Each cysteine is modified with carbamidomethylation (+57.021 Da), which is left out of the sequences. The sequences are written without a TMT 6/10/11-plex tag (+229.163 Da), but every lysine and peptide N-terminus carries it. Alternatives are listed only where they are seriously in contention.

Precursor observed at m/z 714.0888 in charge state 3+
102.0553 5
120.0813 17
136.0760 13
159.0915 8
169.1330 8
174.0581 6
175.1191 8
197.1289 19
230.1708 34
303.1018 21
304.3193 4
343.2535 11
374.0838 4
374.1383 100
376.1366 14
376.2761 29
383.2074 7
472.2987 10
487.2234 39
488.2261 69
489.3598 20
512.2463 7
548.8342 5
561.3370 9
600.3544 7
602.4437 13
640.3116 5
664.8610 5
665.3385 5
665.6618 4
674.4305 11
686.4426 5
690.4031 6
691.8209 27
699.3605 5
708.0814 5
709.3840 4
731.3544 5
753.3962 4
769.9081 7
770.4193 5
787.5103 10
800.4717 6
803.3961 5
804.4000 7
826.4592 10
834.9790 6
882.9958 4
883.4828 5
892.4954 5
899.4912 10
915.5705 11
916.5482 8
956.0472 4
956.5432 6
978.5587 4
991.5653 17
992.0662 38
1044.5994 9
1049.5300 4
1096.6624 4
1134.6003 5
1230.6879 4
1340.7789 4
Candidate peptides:
1) IEQLSPFPFDLLLK with a sodium ion in place of a proton (+21.982 Da); the site is not settled - 90%
Neutral mass: 2139.245 Da
Fragment assignments: 376.2761 is y1, 489.3598 is y2, 602.4437 is y3, 1096.6624 is y7, 548.8342 is y7^2, 1340.7789 is y9, 834.9790 is y12^2, 899.4912 is y13^2, 343.2535 is b1, 472.2987 is b2, 600.3544 is b3, 800.4717 is b5, 1044.5994 is b7, 826.4592 is y12-NH3^2, 708.0814 is precursor-H2O^3, 102.0553 is E immonium, 120.0813 is F immonium, 230.1708 is intact tag

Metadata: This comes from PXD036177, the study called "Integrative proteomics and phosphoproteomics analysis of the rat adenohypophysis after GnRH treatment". The sample under study is from Rattus norvegicus. Experimental condition: material: adenohypophysis; multiplexed conditions: negative control and GnRH (gonadorelin) treated. The enzyme used for digestion was trypsin. Mass spectrometer Q Exactive HF, fragmentation HCD.